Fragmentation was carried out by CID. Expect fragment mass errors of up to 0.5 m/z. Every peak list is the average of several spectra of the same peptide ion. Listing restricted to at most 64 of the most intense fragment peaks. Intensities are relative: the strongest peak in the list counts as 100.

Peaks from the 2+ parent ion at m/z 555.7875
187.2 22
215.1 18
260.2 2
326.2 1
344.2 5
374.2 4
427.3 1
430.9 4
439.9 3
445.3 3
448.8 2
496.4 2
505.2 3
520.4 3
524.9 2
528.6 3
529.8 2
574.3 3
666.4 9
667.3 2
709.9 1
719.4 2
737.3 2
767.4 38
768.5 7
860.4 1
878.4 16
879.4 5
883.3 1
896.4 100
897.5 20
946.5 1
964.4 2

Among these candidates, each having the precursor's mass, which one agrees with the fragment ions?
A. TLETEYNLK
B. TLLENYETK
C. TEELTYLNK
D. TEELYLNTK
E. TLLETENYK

Chosen: A (TLETEYNLK). Tally of matched b and y ions: 13 for A, 5 for B, 5 for C, 2 for D and 5 for E.

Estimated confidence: 0.99
Peaks accounted for:
ion	m/z
y2	260.2
y3	374.2
y5	666.4
y6	767.4
y7	896.4
y7++	448.8
y8++	505.2
b2	215.1
b3	344.2
b4	445.3
b5	574.3
b6	737.3
y4-NH3	520.4
y7-H2O	878.4
y7-H2O++	439.9
y8-H2O++	496.4
b3-H2O	326.2
b8-H2O	946.5
a2	187.2
y5 13C	667.3
y6 13C	768.5
y7 13C	897.5